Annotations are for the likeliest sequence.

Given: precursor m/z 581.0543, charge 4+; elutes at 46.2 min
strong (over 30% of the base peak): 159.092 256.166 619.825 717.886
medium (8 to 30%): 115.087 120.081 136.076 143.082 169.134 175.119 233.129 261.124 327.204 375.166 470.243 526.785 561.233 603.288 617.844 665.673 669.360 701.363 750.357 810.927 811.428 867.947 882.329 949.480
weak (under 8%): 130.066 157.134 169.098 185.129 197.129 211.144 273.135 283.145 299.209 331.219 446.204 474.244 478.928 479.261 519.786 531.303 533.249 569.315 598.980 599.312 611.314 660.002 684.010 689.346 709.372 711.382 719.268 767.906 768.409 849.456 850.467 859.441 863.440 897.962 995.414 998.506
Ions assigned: y4 (531.303), y8++ (470.243), y9++ (526.785), y10++ (619.825), y11++ (669.360), y12++ (717.886), y12+++ (478.928), y13++ (810.927), y14++ (867.947), y15++ (949.480), y16+++ (665.673), y17+++ (689.346), b2 (143.082), b3 (256.166), b4 (327.204), b7 (701.363), y10-NH3++ (611.314), y12-NH3++ (709.372), y14-NH3++ (859.441), b6-H2O (569.315), a2 (115.087), a4 (299.209), int AL-CO (157.134), int AP (169.098), int PV-CO (169.134), int AL (185.129), int PV (197.129), int PY-CO (233.129), int PY (261.124), int PYN (375.166), int APYN (446.204), immonium Y (136.076), immonium W (159.092), y12+++ M+1 (479.261), y13++ M+1 (811.428)
Proposed peptide: AALAPYNWPVWLGVHDRRAE
ID confidence: 0.99
Other possibilities: nothing close
Precursor mass error: +0.7 ppm; Explained intensity: 72%; Backbone bonds with an ion: 12 of 19; Species: Homo sapiens; Observed mass: 2320.188 Da; Order taken from the database: G13-D16, R17-E20

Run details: Species sampled: Homo sapiens. Tandem mass spectra were obtained by HCD.